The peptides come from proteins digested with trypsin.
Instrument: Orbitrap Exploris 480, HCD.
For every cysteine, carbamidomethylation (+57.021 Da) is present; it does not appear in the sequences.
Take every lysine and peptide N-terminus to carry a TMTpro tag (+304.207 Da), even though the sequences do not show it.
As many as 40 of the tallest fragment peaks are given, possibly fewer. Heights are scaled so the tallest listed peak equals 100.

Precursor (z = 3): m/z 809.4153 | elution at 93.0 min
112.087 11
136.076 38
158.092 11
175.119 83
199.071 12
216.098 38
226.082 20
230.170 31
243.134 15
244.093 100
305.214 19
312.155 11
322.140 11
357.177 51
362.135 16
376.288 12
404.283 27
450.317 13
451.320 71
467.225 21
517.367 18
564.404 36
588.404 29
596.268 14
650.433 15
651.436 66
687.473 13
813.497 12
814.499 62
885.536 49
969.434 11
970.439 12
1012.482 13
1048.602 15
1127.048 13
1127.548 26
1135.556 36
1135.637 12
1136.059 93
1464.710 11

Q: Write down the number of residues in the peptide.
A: 17 residues.

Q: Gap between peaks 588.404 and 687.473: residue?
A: Observed 99.069, residue mass 99.068, matched to valine (V).

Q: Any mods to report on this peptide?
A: None to report.

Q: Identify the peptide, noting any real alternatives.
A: VLAVNQENERLMEEYER
How sure: very high

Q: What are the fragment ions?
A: 112.087 -> Imm-R-NH3, 136.076 -> Imm-Y, 158.092 -> y1-NH3, 175.119 -> y1, 305.214 -> whole tag, 376.288 -> a1, 404.283 -> b1, 467.225 -> y3, 517.367 -> b2, 588.404 -> b3, 596.268 -> y4, 687.473 -> b4, 969.434 -> y7, 970.439 -> y7 isotope

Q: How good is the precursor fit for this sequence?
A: The calculated m/z comes out at 809.4150, for an error of +0.4 ppm.

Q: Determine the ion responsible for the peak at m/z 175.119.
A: That peak, m/z 175.119, is y1: the last residue (R), charge 1+.

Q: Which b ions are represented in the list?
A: b1, b2, b3 and b4.